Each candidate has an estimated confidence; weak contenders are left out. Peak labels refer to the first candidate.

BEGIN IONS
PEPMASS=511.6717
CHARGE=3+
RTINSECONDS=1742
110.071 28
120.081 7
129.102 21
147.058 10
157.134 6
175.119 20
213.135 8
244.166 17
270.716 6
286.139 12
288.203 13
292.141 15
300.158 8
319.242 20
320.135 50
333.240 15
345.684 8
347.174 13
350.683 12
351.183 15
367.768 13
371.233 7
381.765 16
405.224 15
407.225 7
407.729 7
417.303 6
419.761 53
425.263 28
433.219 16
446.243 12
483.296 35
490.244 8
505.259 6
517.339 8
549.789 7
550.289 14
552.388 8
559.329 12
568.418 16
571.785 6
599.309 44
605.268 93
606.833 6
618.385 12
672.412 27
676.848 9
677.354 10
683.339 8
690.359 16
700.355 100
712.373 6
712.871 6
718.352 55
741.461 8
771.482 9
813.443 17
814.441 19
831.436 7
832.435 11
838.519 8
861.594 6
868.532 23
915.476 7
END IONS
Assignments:
b2++: 129.10
y2: 244.17
b6++: 333.24
y3: 347.17
b7++: 381.77
y4: 446.24
y9++: 483.30
y5: 559.33
b5: 568.42
y6: 672.41
y7: 771.48
b8: 861.59
y8: 868.53
Assignment: KKVVIPPVLIVCPK
Probability: 0.99
PTMs: none; Chemical formula: C74H133N17O15S; Precursor mass error: +2.9 ppm; Backbone bonds with an ion: 9 of 13; Source protein: Non-specific serine/threonine protein kinase (Amuc_1769, B2UMN1); Measured neutral mass: 1531.993 Da

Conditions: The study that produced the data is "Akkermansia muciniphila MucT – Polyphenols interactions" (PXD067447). Species sampled: Akkermansia muciniphila ATCC BAA-835. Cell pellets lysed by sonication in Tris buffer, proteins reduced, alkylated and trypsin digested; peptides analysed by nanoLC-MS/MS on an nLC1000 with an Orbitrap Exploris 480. Sample conditions: strain: MucT (ATCC BAA-835); material: cells; medium: basal medium; treatment: vehicle control; time: 12 h. Proteolysis was carried out with trypsin. Acquired on Orbitrap Exploris 480 with HCD.